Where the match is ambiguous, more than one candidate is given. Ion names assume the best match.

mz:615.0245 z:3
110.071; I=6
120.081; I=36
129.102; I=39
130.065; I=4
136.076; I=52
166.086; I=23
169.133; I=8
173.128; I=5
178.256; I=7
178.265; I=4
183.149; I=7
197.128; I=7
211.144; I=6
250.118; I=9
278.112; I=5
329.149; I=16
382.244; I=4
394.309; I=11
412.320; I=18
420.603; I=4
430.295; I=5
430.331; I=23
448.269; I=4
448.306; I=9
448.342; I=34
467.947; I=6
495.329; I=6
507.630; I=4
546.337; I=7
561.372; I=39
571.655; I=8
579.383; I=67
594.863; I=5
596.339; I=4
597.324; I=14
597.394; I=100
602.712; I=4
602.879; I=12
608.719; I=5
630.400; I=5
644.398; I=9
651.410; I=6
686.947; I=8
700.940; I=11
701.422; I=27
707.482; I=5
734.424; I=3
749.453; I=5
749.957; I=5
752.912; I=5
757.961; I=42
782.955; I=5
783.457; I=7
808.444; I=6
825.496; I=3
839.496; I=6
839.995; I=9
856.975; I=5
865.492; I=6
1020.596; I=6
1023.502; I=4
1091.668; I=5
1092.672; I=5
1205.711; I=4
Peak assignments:
y1 166.086
y2 329.149
y8 1023.502
y15++ 865.492
b2 211.144
b5 495.329
b7 707.482
b11++ 602.879
b12++ 651.410
b13++ 700.940
b14++ 757.961
b15++ 839.496
y14-NH3++ 808.444
y15-NH3++ 856.975
b14-NH3++ 749.453
a2 183.149
int. PVGK 382.244
immonium F 120.081
immonium Y 136.076
b14-NH3++ 13C 749.957
b15++ 13C 839.995
Potential peptides: {"IPVGKLVLNRNPVNYF": "99%"}
Modified residues: none
Elemental formula: C87H139N23O21
Calculated mass: 1842.0516 Da
Error: +0.0 ppm
Observed mass: 1842.052 Da

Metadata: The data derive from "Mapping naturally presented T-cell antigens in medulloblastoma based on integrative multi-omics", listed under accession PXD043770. Biological source: Homo sapiens. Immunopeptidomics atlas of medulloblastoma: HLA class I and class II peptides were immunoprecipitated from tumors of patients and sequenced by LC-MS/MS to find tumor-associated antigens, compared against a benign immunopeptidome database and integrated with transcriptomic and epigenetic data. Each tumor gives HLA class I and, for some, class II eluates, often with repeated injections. Was there a digestion step? No, the peptides were measured without protease treatment. For these measurements the instrument was Orbitrap Fusion Lumos and fragmentation was done by HCD.